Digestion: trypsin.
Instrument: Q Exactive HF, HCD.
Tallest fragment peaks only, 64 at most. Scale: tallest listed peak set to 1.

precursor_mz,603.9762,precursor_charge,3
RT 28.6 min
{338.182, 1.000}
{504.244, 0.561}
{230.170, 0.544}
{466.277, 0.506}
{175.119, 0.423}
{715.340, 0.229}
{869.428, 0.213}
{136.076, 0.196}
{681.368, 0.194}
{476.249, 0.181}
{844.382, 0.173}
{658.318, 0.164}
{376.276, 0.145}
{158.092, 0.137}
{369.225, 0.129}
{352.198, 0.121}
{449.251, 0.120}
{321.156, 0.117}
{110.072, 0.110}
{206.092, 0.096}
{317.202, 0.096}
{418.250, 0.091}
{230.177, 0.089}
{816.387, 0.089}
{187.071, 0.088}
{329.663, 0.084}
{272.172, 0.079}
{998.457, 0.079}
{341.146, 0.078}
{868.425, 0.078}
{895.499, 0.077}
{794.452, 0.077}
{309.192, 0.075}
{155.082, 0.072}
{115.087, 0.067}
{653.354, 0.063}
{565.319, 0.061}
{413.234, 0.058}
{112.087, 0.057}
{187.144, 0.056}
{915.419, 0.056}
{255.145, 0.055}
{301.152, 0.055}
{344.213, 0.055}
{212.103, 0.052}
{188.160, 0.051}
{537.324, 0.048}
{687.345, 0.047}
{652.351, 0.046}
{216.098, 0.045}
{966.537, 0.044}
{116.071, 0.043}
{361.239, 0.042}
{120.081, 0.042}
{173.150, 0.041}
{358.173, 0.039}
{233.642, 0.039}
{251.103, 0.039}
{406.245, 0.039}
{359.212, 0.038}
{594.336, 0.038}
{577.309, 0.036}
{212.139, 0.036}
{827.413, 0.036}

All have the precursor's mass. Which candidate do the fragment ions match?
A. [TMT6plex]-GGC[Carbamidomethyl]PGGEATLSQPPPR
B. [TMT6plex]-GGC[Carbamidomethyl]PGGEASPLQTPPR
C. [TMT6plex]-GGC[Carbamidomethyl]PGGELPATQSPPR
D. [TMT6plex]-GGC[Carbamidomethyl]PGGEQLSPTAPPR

It's A: [TMT6plex]-GGC[Carbamidomethyl]PGGEATLSQPPPR. b and y ion matches: 16 for A, 11 for B, 9 for C and 9 for D.

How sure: secure
Peak labels: 112.09 -> Imm-R-NH3 | 155.08 -> int(PG) | 158.09 -> y1-NH3 | 175.12 -> y1 | 187.07 -> int(GE) | 212.10 -> int(PGG) | 216.10 -> int(SQ) | 230.17 -> cleaved tag | 233.64 -> y4 2+ | 255.15 -> y2-NH3 | 272.17 -> y2 | 341.15 -> int(PGGE) | 344.21 -> b2 | 352.20 -> y3-NH3 | 369.23 -> y3 | 449.25 -> y4-NH3 | 466.28 -> y4 | 476.25 -> a3 | 504.24 -> b3 | 577.31 -> y5-NH3 | 594.34 -> y5 | 658.32 -> b5 | 681.37 -> y6 | 687.35 -> a6 | 715.34 -> b6 | 794.45 -> y7 | 816.39 -> a7 | 844.38 -> b7 | 895.50 -> y8 | 915.42 -> b8 | 966.54 -> y9 | 998.46 -> b9-H2O